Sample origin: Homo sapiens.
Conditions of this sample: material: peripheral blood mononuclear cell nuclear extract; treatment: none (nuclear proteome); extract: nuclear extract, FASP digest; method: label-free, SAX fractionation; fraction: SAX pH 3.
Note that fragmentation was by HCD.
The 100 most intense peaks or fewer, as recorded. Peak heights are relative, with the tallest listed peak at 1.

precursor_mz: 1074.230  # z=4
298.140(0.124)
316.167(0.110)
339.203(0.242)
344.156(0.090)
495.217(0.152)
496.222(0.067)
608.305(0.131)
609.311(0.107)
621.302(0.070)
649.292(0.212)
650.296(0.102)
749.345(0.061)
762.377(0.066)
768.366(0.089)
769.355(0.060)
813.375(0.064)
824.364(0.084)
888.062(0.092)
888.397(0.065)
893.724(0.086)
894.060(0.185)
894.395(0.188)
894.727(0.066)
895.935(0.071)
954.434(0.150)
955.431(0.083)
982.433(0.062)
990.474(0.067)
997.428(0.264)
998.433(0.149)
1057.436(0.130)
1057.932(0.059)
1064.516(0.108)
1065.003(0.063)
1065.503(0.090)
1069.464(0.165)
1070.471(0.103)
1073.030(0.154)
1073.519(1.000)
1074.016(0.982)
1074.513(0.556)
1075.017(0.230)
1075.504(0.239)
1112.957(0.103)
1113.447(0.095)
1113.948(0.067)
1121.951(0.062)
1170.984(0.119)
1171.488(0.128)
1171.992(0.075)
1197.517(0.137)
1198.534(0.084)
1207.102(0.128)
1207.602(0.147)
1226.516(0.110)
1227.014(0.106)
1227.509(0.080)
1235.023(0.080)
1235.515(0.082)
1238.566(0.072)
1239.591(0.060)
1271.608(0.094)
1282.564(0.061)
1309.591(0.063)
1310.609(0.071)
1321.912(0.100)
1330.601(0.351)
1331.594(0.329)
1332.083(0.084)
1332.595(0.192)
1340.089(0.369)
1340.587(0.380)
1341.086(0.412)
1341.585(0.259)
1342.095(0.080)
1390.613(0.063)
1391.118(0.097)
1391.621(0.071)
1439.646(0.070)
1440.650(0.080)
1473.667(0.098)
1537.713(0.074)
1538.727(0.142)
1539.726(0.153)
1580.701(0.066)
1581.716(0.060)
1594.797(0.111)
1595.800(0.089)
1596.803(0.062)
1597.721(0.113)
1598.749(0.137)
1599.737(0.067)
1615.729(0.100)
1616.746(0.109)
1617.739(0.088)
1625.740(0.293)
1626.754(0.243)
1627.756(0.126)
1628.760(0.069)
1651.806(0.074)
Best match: FSVPVQHFC[Carbamidomethyl]GGNPSTPIQVQC[Carbamidomethyl]SDYDSDGSHDLIGTFHTS [fairly confident]
Modified residues: carbamidomethylation on C9 and carbamidomethylation on C21 | Formula: C185H269N51O64S2 | Theoretical neutral mass: 4292.8804 Da | Backbone bonds with an ion: 12 of 38 | Measured neutral mass: 4292.891 Da
Ion assignments: 344.156 (y3 +HTS); 649.292 (y6 +GTF); 762.377 (y7 +I); 990.474 (y9 +DL); 1271.608 (y12 +GSH); 1473.667 (y14 +SD); 1057.436 (y19²⁺); 1170.984 (y21²⁺ +VQ); 1235.023 (y22²⁺ +Q); 1340.089 (y24²⁺ +PI); 893.724 (y24³⁺); 1390.613 (y25²⁺ +T); 1330.601 (b12); 1615.729 (b15 +PST); 1112.957 (y20-NH3²⁺); 1226.516 (y22-NH3²⁺); 1282.564 (y23-H2O²⁺); 316.167 (b3-H2O); 749.345 (b14-NH3²⁺); 1597.721 (b15-H2O); 339.203 (int. PIQ); 609.311 (int. PVQHF); 650.296 (y6 isotope); 894.060 (y24³⁺ isotope); 894.395 (y24³⁺ 2nd isotope); 894.727 (y24³⁺ 3rd isotope); 1057.932 (y19²⁺ isotope); 1171.488 (y21²⁺ isotope); 1171.992 (y21²⁺ 2nd isotope); 1227.014 (y22-NH3²⁺ isotope); 1227.509 (y22-NH3²⁺ 2nd isotope); 1235.515 (y22²⁺ isotope); 1331.594 (b12 isotope); 1332.595 (b12 2nd isotope); 1340.587 (y24²⁺ isotope); 1341.086 (y24²⁺ 2nd isotope); 1341.585 (y24²⁺ 3rd isotope); 1391.118 (y25²⁺ isotope); 1391.621 (y25²⁺ 2nd isotope); 1616.746 (b15 isotope); 1617.739 (b15 2nd isotope)